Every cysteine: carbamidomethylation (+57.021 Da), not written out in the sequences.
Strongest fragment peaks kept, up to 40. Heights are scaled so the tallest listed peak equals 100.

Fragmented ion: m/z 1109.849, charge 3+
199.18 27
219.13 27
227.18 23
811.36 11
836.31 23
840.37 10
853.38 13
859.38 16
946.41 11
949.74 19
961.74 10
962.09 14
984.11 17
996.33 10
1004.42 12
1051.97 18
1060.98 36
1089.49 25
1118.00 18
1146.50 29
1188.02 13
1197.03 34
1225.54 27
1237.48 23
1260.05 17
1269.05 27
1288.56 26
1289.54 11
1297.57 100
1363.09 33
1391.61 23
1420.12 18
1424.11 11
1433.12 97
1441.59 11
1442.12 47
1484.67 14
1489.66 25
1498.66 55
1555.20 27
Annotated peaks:
y2	219.13
b7	836.31
b8	996.33
b10	1237.48
b12	1441.59
b17++	1004.42
b18++	1060.98
b19++	1089.49
b20++	1118.00
b21++	1146.50
b22++	1197.03
b23++	1225.54
b24++	1269.05
b25++	1297.57
b26++	1363.09
b27++	1391.61
b28++	1442.12
b29++	1498.66
b30++	1555.20
b18-H2O++	1051.97
b22-H2O++	1188.02
b24-H2O++	1260.05
b25-H2O++	1288.56
b28-H2O++	1433.12
b29-H2O++	1489.66
internal LL-CO	199.18
internal LL	227.18
Putative IDs:
#1 KESESCDCLQGFQLTHSLGGGTGSGMGTLLIS (prob. 99%)
Modifications: only the fixed ones | Elemental formula: C137H223N39O51S3 | Calculated monoisotopic mass: 3326.5217 Da | Cleavages seen: 18 of 31 | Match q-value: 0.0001 | Neutral mass: 3326.525 Da | Order not fixed by the main ion series: K1-D7, L9-Q10, G11-F12, Q13-S17, I31-S32

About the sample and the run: The sample was sourced from Homo sapiens. Sample details: material: frontal cortex; clinical group: Alzheimer's disease. The digesting enzyme was Lys-N. Measured on Orbitrap Eclipse (HCD).